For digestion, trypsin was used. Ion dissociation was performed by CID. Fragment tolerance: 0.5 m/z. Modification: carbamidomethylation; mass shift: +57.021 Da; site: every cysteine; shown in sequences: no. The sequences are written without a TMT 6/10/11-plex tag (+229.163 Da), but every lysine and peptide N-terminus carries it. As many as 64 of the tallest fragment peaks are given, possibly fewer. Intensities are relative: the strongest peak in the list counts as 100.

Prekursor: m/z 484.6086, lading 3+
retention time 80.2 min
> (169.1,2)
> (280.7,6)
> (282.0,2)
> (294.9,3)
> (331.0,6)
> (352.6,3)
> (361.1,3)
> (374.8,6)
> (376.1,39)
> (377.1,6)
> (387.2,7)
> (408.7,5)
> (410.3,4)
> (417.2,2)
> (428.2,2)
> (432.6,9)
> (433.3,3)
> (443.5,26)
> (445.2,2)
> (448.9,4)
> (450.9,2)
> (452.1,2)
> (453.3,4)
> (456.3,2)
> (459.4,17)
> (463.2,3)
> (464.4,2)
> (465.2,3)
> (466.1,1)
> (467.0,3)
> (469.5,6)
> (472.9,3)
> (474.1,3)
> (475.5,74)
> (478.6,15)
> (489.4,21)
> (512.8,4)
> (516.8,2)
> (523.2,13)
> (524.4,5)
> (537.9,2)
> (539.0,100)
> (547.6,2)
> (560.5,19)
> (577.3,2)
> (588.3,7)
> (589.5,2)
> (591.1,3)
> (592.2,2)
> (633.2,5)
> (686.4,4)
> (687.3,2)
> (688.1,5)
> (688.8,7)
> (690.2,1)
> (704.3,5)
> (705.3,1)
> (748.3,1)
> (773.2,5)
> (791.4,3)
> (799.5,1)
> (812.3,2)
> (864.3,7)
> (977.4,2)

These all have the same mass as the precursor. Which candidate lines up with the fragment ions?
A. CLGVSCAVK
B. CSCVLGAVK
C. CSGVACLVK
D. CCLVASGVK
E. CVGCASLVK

Candidate C.

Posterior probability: 99%
Fragment ions: y1 +K (376.1); y2 +V (475.5); y3 +L (588.3); y4(2+) +C (374.8); y5(2+) +A (410.3); y6(2+) +V (459.4); b4 (633.2); b5 +A (704.3); b5(2+) (352.6); b6 +C (864.3); b6(2+) (432.6); b7 +L (977.4); b7(2+) (489.4); b8(2+) +V (539.0); y8-17(2+) or y8-18(2+) (523.2); parent-18(3+) (478.6); y1 13C (377.1); b5 13C (705.3)